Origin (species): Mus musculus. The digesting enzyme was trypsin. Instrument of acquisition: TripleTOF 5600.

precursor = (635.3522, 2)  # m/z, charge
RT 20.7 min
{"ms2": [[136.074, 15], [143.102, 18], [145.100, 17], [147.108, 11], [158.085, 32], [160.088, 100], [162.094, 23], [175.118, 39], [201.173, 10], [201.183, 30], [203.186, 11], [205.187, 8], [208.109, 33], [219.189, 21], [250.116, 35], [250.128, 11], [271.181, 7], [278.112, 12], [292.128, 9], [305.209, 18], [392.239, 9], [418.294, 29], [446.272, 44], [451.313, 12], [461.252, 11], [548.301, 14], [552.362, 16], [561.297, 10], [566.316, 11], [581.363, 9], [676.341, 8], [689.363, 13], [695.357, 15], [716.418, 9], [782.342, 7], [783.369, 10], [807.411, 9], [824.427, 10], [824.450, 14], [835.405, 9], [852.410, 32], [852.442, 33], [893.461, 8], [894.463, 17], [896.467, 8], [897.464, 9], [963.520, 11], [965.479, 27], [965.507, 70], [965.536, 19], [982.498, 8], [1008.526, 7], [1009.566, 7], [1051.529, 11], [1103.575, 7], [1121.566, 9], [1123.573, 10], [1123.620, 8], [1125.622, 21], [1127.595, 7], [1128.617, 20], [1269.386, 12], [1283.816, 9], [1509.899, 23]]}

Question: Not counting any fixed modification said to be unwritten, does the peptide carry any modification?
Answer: Yes, it bears an iTRAQ 8-plex tag on the N-terminus.

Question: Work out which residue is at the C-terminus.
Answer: Arginine (R)

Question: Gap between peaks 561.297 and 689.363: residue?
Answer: The gap equals 128.066 and corresponds to glutamine (Q), which has a residue mass of 128.059.

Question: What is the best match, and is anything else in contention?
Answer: (itraq8)-IYQDSALR, near certain, 99%

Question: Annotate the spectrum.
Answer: y1 at 175.118, y4 at 446.272, y5 at 561.297, y6 at 689.363, y7 at 852.410, b1 at 418.294, b2 at 581.363, b4 at 824.450, b6 at 982.498, y2-NH3 at 271.181, y7-NH3 at 835.405, b4-NH3 at 807.411, b5-H2O at 893.461, b5-NH3 at 894.463, b6-NH3 at 965.479, imm Y at 136.074, whole tag at 305.209

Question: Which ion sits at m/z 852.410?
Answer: m/z 852.410: y7, the last 7 residues (YQDSALR), charge 1+.

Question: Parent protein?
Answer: Arpin (Arpin, Q9D0A3), residues 4 to 11.